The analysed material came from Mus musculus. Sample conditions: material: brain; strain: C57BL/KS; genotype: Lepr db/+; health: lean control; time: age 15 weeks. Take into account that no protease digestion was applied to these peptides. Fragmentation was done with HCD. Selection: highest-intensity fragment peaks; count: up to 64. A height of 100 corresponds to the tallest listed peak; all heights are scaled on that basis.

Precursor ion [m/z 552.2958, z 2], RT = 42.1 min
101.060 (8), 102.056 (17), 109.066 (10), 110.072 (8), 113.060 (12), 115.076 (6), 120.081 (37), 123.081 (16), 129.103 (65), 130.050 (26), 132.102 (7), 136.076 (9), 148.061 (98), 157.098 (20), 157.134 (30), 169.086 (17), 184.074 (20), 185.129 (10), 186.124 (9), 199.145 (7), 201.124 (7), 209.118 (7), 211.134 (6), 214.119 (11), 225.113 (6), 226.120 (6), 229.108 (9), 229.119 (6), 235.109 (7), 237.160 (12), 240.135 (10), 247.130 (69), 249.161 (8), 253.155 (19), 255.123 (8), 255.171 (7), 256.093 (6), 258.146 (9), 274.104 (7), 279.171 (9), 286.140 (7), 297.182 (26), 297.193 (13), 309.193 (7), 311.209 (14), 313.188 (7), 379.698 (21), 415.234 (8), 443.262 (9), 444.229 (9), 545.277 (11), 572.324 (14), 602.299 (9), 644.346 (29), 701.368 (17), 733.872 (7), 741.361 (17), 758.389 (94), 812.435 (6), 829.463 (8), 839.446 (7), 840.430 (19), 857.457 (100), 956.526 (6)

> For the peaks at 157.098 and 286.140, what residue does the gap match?
gap=129.042; residue=glutamate (E); residue mass=129.043

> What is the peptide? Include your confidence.
- GVEKMVNVVE	99%

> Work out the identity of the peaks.
b8 857.46, y1 148.06, b7 758.39, y2 247.13, a2 129.10, b6 644.35, y1-H2O 130.05, b7^2+ 379.70, b2 157.10, b8-NH3 840.43, b7-NH3 741.36, immonium E 102.06, b5 545.28, internal VN 214.12, internal MVNV 444.23, a3 258.15, internal VN-CO 186.12, a8 829.46, internal VNV 313.19, internal VV 199.15, b3 286.14, b8-H2O 839.45, y2-H2O 229.12, b9 956.53

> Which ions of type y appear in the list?
y1 and y2.

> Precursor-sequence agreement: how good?
The expected m/z is 552.2919, making the error +7.1 ppm.